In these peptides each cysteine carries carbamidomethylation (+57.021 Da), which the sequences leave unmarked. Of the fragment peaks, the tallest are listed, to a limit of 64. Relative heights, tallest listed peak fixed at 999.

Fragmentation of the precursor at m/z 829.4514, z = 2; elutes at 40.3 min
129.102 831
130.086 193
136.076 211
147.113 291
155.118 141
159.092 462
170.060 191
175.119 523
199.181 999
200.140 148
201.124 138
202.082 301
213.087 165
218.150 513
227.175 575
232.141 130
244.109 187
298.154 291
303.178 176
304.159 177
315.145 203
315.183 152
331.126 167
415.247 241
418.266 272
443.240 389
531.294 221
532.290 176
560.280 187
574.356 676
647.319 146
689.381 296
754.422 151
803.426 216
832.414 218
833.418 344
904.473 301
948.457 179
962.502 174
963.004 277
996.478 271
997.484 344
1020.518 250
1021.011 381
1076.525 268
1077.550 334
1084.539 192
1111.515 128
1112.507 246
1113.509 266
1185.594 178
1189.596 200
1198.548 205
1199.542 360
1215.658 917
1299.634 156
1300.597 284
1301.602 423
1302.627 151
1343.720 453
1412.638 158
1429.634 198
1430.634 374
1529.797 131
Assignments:
  147.113 y1
  218.150 y2
  418.266 y4
  574.356 y6
  689.381 y7
  803.426 y8
  904.473 y9
  1215.658 y12
  1343.720 y14
  1529.797 y15
  315.183 b2
  443.240 b4
  754.422 b7
  1084.539 b10
  129.102 y1-H2O
  130.086 y1-NH3
  200.140 y2-H2O
  201.124 y2-NH3
  298.154 b2-NH3
  415.247 a4
  315.145 internal WGA
  331.126 internal TND
  159.092 imm. W
Shortlist:
* KWGAPTITNDGVSIAK (prob. 99%)
PTMs: none
Chemical formula: C74H120N20O23
Precursor error: +2.8 ppm
Explained intensity: 41%
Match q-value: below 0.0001
Source protein: Chaperonin GroEL (groL, A0ABY6I7C9)
Residues: 42-57
Measured neutral mass: 1656.888 Da
Order not fixed by the main ion series: G3-A4, P5-I7, G11-V12, S13-I14
Further peaks fit a co-eluting peptide: LRQEATEQGTAIIQEMKAEGQR, charge 3, m/z 829.76; its peaks: y1 175.119, y2 303.178, y5 560.280, y8 948.457, b11 1185.594, y10 1189.596

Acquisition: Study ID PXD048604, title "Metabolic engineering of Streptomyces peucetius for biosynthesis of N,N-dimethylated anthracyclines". Species sampled: Streptomyces peucetius subsp. caesius. Digestion enzyme: trypsin. These are HCD spectra acquired on Q Exactive HF.